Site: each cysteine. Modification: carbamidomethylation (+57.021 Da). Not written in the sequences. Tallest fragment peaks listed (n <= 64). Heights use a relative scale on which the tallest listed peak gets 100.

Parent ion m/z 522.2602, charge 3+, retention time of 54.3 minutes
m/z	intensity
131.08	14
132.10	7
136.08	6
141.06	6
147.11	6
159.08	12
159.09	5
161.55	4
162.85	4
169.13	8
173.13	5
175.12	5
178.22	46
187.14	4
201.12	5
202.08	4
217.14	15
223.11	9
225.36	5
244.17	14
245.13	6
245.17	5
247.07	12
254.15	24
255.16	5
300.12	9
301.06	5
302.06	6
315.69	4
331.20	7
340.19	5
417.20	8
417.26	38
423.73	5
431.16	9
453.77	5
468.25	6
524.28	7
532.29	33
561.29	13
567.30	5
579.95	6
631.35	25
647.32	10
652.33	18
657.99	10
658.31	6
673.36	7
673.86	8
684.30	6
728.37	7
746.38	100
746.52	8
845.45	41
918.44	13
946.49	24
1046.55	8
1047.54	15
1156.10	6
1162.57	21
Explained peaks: 131.08 = a2; 141.06 = b2-H2O; 159.08 = b2; 173.13 = internal-TV-CO; 175.12 = y1; 201.12 = internal-TV; 217.14 = internal-IM-CO; 244.17 = a3; 245.13 = internal-IM; 247.07 = internal-MD; 254.15 = b3-H2O; 417.20 = internal-DTTV; 417.26 = y2; 524.28 = y8++; 532.29 = y3; 631.35 = y4; 647.32 = y10++; 728.37 = y5-H2O; 746.38 = y5; 845.45 = y6; 946.49 = y7; 1047.54 = y8; 1162.57 = y9
Potential peptides:
  GTIMDTTVDVDK(gg)R (99%)
PTMs: a diglycine remnant of ubiquitin on K12
Chemical formula: C63H109N19O25S
Calculated monoisotopic mass: 1563.7563 Da
Precursor error: +1.6 ppm
Explained intensity: 60%
Backbone bonds with an ion: 11 of 12
Neutral mass: 1563.759 Da
Order not shown by the fragments: G1-T2
Probably mixed in: GGSGSHNWGTVKDELTESPK (4+), giving 147.11 = y1; 202.08 = b3; 331.20 = y3; 561.29 = y5; 918.44 = y8

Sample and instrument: The material is from Homo sapiens. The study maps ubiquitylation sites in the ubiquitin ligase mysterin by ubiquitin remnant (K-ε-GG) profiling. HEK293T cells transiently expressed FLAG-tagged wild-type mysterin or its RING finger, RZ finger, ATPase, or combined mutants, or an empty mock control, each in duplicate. Conditions of this sample: strain: HEK293T; material: cells; genotype: mysterin RING finger mutant (H4014N) overexpression; extract: K-ε-GG ubiquitin remnant peptide enrichment. For digestion, trypsin was used. Spectra from Orbitrap Fusion Lumos, fragmentation method HCD.